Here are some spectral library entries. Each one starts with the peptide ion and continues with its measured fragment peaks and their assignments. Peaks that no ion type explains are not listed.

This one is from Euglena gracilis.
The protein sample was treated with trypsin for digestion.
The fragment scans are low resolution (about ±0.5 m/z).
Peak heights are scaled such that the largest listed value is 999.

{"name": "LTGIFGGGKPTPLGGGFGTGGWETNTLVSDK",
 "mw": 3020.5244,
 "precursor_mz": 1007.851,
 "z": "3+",
 "peakList": [[254.12,363,"b3-H2O"],[349.14,371,"y3"],[385.21,978,"b4"],[448.21,400,"y4"],[532.28,298,"b5"],[571.30,263,"b6-H2O"],[589.30,300,"b6"],[706.37,421,"b16^2"],[732.83,381,"y14^2"],[835.38,314,"y16^2"],[877.45,900,"y8"],[878.45,274,"y8 13C"],[886.95,379,"b20^2"],[892.40,517,"y18^2"],[997.48,497,"y20^2"],[1001.83,999,"prec-H2O^3"],[1029.57,269,"b11"],[1096.04,403,"y22^2"],[1124.05,307,"b24^2"],[1180.58,303,"b25^2"],[1245.62,356,"y26^2"],[1319.65,905,"y27^2"]]}
Est. probability: 99%

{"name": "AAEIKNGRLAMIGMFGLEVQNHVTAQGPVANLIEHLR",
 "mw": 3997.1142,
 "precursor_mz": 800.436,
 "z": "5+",
 "peakList": [[272.09,77,"b3"],[425.23,256,"y3"],[483.25,206,"y8^2"],[554.28,999,"y4"],[555.28,337,"y4 13C"],[578.29,90,"b11^2"],[581.31,241,"y10^2"],[609.82,125,"y11^2"],[634.84,132,"b12^2"],[663.35,77,"b13^2"],[667.37,989,"y5"],[668.37,491,"y5 13C"],[728.87,158,"b14^2"],[759.90,94,"y14^2"],[780.45,557,"y6"],[781.45,269,"y6 13C"],[802.45,105,"b15^2"],[830.91,173,"b16^2"],[848.44,479,"y23^3"],[887.46,95,"b17^2"],[894.50,499,"y7"],[946.81,707,"b27^3"],[952.49,200,"b18^2"],[965.54,590,"y8"],[966.55,283,"y8 13C"],[1064.61,116,"y9"]]}
Est. probability: 99%

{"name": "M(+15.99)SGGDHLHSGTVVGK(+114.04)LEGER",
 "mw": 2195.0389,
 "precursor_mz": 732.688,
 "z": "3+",
 "peakList": [[361.15,253,"y3"],[446.11,173,"b5-H2O"],[464.12,286,"b5"],[490.20,241,"y4"],[539.69,464,"b11-H2O^2"],[548.70,999,"b11^2"],[586.31,182,"y5-NH3"],[589.22,430,"b12-H2O^2"],[598.24,238,"b12^2"],[601.30,184,"y10^2 or b6"],[603.29,417,"y5"],[726.65,521,"prec-H2O^3"],[902.45,876,"y7"],[981.48,179,"y18^2"],[1001.52,474,"y8"],[1002.53,291,"y8 13C"]]}
Est. probability: 95%

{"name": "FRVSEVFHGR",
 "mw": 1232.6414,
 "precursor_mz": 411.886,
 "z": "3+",
 "peakList": [[232.12,116,"y2"],[286.10,91,"b2-H2O"],[304.14,118,"b2"],[369.17,402,"y3"],[403.15,166,"b3"],[472.23,238,"b4-H2O"],[490.25,258,"b4"],[516.24,718,"y4"],[615.31,118,"y5"],[619.29,999,"b5"],[620.29,269,"b5 13C"],[718.36,398,"b6"]]}
Est. probability: 99%